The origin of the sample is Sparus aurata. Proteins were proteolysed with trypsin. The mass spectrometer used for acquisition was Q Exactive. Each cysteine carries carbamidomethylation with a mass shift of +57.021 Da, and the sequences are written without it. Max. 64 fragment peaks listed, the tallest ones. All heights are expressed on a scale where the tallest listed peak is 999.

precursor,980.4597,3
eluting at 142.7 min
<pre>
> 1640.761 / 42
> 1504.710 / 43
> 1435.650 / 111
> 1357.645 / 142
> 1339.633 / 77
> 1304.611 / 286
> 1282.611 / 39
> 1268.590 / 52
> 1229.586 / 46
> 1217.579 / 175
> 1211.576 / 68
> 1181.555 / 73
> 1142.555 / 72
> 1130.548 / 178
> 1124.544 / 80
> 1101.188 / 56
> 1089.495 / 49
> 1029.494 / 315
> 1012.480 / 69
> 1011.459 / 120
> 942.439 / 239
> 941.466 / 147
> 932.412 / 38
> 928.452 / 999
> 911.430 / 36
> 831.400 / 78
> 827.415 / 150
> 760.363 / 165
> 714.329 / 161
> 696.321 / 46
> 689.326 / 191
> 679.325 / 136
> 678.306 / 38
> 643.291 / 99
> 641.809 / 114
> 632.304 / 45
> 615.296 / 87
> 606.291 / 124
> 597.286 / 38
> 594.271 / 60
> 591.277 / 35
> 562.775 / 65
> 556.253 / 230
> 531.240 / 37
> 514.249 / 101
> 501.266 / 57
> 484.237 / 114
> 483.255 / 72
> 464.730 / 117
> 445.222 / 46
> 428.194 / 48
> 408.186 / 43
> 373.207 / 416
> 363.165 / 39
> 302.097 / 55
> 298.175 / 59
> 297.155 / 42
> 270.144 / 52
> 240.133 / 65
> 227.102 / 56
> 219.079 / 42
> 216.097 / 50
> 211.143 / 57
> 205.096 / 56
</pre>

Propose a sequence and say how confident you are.
PLSTDEALDSLSAGFMSSTTPAAGMQPEK (confidence 99%)

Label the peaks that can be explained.
205.096: int(GF), 211.143: b2, 216.097: int(SAG), 219.079: int(MS), 227.102: int(PE), 240.133: int(PAA), 270.144: int(TPA), 297.155: int(PAAG), 298.175: b3, 363.165: int(SAGF), 373.207: y3, 428.194: int(PAAGM), 464.730: y9^2, 483.255: y4-H2O, 484.237: y4-NH3, 501.266: y4, 514.249: b5, 556.253: int(PAAGMQ), 615.296: a6, 632.304: y5, 643.291: b6, 689.326: y6, 696.321: b7-H2O, 714.329: b7, 760.363: y7, 827.415: b8, 831.400: y8, 911.430: y9-NH3, 928.452: y9, 942.439: b9, 1011.459: b10-H2O, 1012.480: y10-NH3, 1124.544: b11-H2O, 1130.548: y11, 1142.555: b11, 1211.576: b12-H2O, 1217.579: y12, 1229.586: b12, 1282.611: b13-H2O, 1304.611: y13, 1339.633: b14-H2O, 1357.645: b14, 1435.650: y14, 1504.710: b15

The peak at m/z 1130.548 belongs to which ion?
The peak at m/z 1130.548 is y11: the last 11 residues (TTPAAGMQPEK), charge 1+.

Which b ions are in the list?
b2, b3, b5, b6, b7, b8, b9, b11, b12, b14 and b15.

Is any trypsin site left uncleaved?
It has none.

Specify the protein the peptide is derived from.
Calpastatin (cast, A0A671UB59), residues 292 to 320.